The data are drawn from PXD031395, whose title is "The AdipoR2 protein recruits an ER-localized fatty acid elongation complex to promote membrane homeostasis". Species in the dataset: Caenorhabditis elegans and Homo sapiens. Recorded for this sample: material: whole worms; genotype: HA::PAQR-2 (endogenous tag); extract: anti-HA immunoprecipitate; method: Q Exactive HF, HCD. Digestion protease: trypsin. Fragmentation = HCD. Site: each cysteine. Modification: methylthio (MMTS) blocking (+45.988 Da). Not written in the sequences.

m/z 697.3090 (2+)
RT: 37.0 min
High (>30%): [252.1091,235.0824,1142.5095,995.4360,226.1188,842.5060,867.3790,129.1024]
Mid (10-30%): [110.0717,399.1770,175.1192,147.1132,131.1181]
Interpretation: NHFQTSAGNCLR, very likely
PTMs: only the fixed ones | Calculated mass: 1392.6027 Da | Intensity explained: 75% | Protein: Small ribosomal subunit protein eS19 (rps-19, O18650) | Protein positions: 90-101 | Protein's organism: Caenorhabditis elegans | Precursor neutral mass: 1392.603 Da | Cleavage: one end was not made by the enzyme | Residues the ladder does not order: N1-H2, T5-L11
Annotated peaks: 175.1192 is y1+ +R, 867.3790 is y8+, 995.4360 is y9+ +Q, 1142.5095 is y10+ +F, 252.1091 is b2+ +NH, 399.1770 is b3+ +F, 235.0824 is b2-NH3+, 110.0717 is H immonium